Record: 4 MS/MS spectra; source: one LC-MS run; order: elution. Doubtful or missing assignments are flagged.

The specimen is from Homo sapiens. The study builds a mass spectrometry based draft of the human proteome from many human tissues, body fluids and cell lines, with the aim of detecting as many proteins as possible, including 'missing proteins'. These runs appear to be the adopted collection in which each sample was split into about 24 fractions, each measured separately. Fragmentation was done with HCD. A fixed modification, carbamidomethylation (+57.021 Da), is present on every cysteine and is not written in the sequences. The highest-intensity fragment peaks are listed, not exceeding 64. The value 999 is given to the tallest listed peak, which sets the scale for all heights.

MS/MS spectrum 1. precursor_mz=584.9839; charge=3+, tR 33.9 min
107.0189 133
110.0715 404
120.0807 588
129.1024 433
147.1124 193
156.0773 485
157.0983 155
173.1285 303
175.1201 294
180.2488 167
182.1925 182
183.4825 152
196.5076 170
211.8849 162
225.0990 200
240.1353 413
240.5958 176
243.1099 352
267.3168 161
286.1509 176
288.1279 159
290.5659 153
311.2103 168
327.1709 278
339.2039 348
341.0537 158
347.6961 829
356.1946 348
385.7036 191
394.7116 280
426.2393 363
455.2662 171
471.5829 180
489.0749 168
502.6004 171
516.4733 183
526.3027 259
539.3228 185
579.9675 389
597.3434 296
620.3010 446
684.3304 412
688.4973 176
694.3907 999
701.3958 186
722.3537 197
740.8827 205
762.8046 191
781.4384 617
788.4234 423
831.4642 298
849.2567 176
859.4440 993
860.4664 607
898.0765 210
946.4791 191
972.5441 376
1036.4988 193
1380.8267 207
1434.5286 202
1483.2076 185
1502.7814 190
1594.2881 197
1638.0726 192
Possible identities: {"RAVLM[+15.9949]GGSALSPAAVISH": "99%"}
Fragment matches: 110.0715 = imm. H, 156.0773 = y_1+, 225.0990 = y_2-H2O+, 240.1353 = internal PAA, 243.1099 = y_2+, 327.1709 = internal SPAA, 339.2039 = internal PAAV, 347.6961 = y_7++, 356.1946 = y_3+, 385.7036 = b_8-H2O++, 394.7116 = b_8++, 455.2662 = y_4+, 526.3027 = y_5+, 539.3228 = internal PAAVIS, 597.3434 = y_6+, 694.3907 = y_7+, 781.4384 = y_8+, 788.4234 = b_8+, 859.4440 = b_9+, 972.5441 = b_10+

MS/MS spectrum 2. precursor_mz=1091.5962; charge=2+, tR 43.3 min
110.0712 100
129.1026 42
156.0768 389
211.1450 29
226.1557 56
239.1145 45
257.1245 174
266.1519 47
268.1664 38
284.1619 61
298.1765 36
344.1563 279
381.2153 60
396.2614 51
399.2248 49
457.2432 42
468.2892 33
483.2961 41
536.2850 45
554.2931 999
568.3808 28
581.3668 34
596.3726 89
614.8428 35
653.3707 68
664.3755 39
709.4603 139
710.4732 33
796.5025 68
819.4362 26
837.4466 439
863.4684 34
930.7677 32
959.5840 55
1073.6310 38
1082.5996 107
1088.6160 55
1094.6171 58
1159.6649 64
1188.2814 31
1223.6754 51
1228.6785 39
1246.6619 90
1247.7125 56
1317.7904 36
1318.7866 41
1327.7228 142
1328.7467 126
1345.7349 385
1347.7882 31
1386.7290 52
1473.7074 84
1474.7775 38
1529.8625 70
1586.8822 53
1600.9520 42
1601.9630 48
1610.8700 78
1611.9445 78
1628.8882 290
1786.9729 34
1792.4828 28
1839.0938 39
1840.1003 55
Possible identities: {"KPGISLLSYEASVPSVPISTH": "99%"}
Fragment matches: 110.0712 = imm. H, 156.0768 = y_1+, 211.1450 = internal PI, 226.1557 = b_2+, 239.1145 = y_2-H2O+, 257.1245 = y_2+, 266.1519 = b_3-NH3+, 268.1664 = internal PGI, 284.1619 = internal SVP, 298.1765 = internal PIS, 344.1563 = y_3+, 381.2153 = internal PSVP, 396.2614 = b_4+, 399.2248 = internal PIST, 457.2432 = y_4+, 483.2961 = b_5+, 536.2850 = y_5-H2O+, 554.2931 = y_5+, 568.3808 = a_6+, 581.3668 = internal PGISLL, 596.3726 = b_6+, 614.8428 = b_12-H2O++, 653.3707 = y_6+, 664.3755 = b_13-H2O++, 709.4603 = b_7+, 796.5025 = b_8+, 819.4362 = y_8-H2O+, 837.4466 = y_8+, 863.4684 = b_17++, 1082.5996 = precursor-H2O++, 1088.6160 = b_10+, 1228.6785 = b_12-H2O+, 1246.6619 = b_12+, 1327.7228 = b_13-H2O+, 1345.7349 = b_13+, 1473.7074 = y_14+, 1610.8700 = b_16-H2O+, 1628.8882 = b_16+

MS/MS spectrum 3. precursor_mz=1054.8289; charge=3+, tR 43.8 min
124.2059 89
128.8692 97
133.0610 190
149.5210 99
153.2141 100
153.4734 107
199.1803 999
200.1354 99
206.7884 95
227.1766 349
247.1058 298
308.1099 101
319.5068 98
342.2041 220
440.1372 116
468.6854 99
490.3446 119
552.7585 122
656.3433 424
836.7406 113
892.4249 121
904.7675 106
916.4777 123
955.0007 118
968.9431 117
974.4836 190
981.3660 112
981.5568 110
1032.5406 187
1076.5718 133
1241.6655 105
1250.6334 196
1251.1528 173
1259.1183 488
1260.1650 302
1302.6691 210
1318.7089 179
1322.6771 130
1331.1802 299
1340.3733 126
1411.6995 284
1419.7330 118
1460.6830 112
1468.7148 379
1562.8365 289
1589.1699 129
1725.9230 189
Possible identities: {"ILDCGSPDIEVHTYPFGWYQKPIAQNN": "60%"}
Fragment matches: 133.0610 = y_1+, 199.1803 = a_2+, 227.1766 = b_2+, 247.1058 = y_2+, 342.2041 = b_3+, 656.3433 = y_6+, 1259.1183 = y_21++

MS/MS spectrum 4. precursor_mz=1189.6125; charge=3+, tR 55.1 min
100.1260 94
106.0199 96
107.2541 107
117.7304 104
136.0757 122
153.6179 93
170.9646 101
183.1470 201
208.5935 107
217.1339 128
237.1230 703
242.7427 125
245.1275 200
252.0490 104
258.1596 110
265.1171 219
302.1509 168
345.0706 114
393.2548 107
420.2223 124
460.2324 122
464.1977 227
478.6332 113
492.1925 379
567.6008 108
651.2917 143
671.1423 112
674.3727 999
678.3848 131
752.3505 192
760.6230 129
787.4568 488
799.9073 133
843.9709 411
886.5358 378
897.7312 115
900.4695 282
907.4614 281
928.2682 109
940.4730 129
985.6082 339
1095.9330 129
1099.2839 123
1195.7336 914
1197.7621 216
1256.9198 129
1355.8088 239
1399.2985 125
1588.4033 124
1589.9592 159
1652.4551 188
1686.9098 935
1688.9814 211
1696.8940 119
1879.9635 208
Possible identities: {"TYPFGWYQKPIAQNNAPSFCPLVVLPSLTEK via the M+1 peak": "90%"}
Fragment matches: 136.0757 = imm. Y, 217.1339 = internal PF-CO, 237.1230 = a_2+, 245.1275 = internal PF, 265.1171 = b_2+, 302.1509 = internal PFG, 420.2223 = internal YQK, 492.1925 = internal PSFC, 651.2917 = internal PFGWY, 674.3727 = y_6+, 678.3848 = y_12++, 752.3505 = b_6+, 787.4568 = y_7+, 843.9709 = y_15++, 886.5358 = y_8+, 940.4730 = b_16++, 985.6082 = y_9+, 1195.7336 = y_11+, 1686.9098 = y_15+